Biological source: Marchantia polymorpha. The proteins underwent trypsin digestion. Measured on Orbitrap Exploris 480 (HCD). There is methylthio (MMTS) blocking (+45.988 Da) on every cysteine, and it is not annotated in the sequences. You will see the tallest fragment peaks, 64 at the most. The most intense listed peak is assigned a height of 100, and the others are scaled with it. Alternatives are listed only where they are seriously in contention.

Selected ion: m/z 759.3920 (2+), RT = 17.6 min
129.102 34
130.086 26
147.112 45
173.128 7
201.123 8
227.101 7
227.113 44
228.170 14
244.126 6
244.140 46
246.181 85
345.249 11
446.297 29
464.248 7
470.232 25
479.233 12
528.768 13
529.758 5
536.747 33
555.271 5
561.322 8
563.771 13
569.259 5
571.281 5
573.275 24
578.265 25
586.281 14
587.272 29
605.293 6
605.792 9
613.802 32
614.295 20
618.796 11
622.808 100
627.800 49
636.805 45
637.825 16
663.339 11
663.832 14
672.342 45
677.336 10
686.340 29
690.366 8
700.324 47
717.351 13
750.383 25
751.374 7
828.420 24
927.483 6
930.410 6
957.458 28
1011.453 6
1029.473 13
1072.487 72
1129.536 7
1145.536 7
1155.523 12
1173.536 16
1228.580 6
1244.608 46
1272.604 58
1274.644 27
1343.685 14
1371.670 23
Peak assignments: 246.181 [y2], 1072.487 [b9], 1272.604 [b11], 627.800 [b11-H2O(2+)], 700.324 [b6], 244.140 [b2], 1244.608 [a11], 636.805 [b11(2+)], 147.112 [y1], 227.113 [b2-NH3], 129.102 [y1-H2O], 536.747 [b9(2+)], 686.340 [b12(2+)], 587.272 [b10(2+)], 446.297 [y4], 957.458 [b8], 1274.644 [y11], 130.086 [y1-NH3], 470.232 [b4], 750.383 [precursor-H2O(2+)], 578.265 [b10-H2O(2+)], 828.420 [b7], 1371.670 [b12], 1173.536 [b10], 637.825 [y11(2+)], 228.170 [y2-H2O], 1343.685 [a12], 1155.523 [b10-H2O], 479.233 [b8(2+)], 345.249 [y3], 677.336 [b12-H2O(2+)], 561.322 [y5], 201.123 [int. TV], 690.366 [y6], 173.128 [int. TV-CO], 1145.536 [a10], 227.101 [int. PE], 571.281 [b5]
Peptide: SRPETEKEDTVVK (confidence 0.99)
Elemental formula: C63H108N18O25
Precursor mass error: -2.5 ppm
Precursor neutral mass: 1516.769 Da
Stretches of unproven order: S1-R2, P3-E4